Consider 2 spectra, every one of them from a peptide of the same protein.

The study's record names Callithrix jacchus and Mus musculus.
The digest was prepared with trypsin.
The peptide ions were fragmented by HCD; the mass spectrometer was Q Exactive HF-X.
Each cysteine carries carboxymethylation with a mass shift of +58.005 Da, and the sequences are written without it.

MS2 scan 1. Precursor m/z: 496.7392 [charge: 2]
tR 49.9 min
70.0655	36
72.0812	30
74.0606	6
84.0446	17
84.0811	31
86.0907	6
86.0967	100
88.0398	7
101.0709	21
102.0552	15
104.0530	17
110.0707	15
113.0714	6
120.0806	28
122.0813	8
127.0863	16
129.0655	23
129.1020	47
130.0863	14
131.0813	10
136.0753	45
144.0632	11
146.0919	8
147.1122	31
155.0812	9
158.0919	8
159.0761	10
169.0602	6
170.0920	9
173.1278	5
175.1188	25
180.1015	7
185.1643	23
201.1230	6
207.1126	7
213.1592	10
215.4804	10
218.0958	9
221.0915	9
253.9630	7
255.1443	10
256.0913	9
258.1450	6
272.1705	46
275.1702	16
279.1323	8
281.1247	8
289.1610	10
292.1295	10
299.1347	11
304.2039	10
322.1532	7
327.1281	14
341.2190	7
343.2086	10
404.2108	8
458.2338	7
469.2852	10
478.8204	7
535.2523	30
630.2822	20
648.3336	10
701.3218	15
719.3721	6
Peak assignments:
* 147.1122 = y1
* 275.1702 = y3
* 404.2108 = y4
* 535.2523 = y5
* 648.3336 = y6
* 719.3721 = y7
* 129.1020 = y1-H2O
* 130.0863 = y1-NH3
* 201.1230 = y2-NH3
* 258.1450 = y3-NH3
* 169.0602 = b2-H2O
* 256.0913 = b3-H2O
* 327.1281 = b4-H2O
* 102.0552 = a1
* 159.0761 = a2
* 84.0446 = imm. E-H2O
* 84.0811 = imm. K-NH3
* 86.0967 = imm. L/I
* 104.0530 = imm. M
What it could be:
#1 EGSALMEGAK (99%)

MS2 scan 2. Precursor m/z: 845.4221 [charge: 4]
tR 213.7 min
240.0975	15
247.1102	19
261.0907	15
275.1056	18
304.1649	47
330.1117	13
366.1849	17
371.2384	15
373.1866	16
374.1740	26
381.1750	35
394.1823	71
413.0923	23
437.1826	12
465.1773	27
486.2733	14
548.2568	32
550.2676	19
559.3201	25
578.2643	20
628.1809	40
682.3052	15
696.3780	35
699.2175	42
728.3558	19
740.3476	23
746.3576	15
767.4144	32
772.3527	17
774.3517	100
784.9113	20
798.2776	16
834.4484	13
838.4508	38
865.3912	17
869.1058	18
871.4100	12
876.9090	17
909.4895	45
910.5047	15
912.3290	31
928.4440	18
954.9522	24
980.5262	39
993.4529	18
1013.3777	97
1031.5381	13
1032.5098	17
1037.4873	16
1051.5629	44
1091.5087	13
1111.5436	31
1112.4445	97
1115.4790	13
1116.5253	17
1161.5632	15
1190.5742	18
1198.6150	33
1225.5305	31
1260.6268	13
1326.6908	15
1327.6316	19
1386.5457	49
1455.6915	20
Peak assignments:
* 371.2384 = y3
* 559.3201 = y5
* 696.3780 = y6
* 767.4144 = y7
* 838.4508 = y8
* 909.4895 = y9
* 980.5262 = y10
* 1051.5629 = y11
* 1326.6908 = y13
* 784.9113 = y15 2+
* 834.4484 = y16 2+
* 869.1058 = y24 3+
* 394.1823 = b5
* 548.2568 = b7
* 774.3517 = b9
* 871.4100 = b10
* 366.1849 = a5
* 746.3576 = a9
* 381.1750 = internal PGPE
* 682.3052 = internal PPTEEQ
What it could be:
#1 GHAGAPGPEPPTEEQQQVLEQFAAAAAHSTPVR (90%)

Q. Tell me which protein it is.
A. Band 4.1-like protein 3 (EPB41L3, U3FRC1, Callithrix jacchus).

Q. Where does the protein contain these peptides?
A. GHAGAPGPEPPTEEQQQVLEQFAAAAAHSTPVR (27-59), EGSALMEGAK (894-903).

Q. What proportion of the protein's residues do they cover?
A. Covered: 43 of 1088 residues = 4%.